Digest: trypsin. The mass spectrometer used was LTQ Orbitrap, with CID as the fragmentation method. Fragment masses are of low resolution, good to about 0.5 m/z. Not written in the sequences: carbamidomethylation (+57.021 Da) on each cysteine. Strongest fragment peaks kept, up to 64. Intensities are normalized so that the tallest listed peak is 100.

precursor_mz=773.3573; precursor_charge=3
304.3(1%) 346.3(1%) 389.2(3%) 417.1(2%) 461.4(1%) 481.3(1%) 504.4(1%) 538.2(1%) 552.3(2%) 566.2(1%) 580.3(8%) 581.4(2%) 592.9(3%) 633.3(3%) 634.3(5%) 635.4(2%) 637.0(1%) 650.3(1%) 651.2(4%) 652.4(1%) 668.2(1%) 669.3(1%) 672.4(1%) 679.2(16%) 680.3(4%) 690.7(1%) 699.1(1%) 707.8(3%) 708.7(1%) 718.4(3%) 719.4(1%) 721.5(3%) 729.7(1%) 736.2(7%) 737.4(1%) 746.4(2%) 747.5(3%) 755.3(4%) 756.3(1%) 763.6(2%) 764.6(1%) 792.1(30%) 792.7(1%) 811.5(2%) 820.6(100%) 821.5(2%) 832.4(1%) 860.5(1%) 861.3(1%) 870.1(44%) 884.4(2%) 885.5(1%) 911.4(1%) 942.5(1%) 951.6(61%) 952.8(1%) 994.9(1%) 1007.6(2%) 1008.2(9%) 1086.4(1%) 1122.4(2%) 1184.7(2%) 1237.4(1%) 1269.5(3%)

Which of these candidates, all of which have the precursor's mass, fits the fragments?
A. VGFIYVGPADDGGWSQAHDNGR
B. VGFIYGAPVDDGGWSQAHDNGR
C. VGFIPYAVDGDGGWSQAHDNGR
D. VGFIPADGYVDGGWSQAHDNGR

A, i.e. VGFIYVGPADDGGWSQAHDNGR. b and y ions matched in the spectrum: 18 for A, 16 for B, 14 for C and 11 for D.

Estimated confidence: 99%
What each peak is: 592.9 y11^2+, 707.8 y13^2+, 792.1 y15^2+, 820.6 y16^2+, 870.1 y17^2+, 951.6 y18^2+, 1008.2 y19^2+, 721.5 y20^3+, 417.1 b4, 679.2 b6, 736.2 b7, 811.5 y16-18^2+, 389.2 a4, 680.3 b6 isotope